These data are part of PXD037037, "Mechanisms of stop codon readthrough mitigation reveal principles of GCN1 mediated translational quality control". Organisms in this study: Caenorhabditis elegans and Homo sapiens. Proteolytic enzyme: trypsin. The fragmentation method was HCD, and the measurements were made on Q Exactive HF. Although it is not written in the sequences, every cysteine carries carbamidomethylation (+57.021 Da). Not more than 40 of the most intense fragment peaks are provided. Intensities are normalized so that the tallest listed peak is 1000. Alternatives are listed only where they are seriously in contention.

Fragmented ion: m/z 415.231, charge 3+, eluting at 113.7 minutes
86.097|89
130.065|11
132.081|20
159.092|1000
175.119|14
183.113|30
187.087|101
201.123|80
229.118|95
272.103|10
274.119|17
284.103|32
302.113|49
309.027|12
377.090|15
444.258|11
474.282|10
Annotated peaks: 86.097 is Imm-L/I, 159.092 is Imm-W, 175.119 is y1, 183.113 is b2-H2O, 201.123 is b2, 474.282 is y3
Peptide call: TVDGAVGAVWLR (90%)
PTMs: none
Chemical formula: C56H90N16O16
Calculated monoisotopic mass: 1242.6721 Da
Explained intensity: 77%
Protein: Dihydrolipoyllysine-residue acetyltransferase component of pyruvate dehydrogenase complex, mitochondrial (dlat-1, Q19749)
Location: 482-493
Neutral mass: 1242.671 Da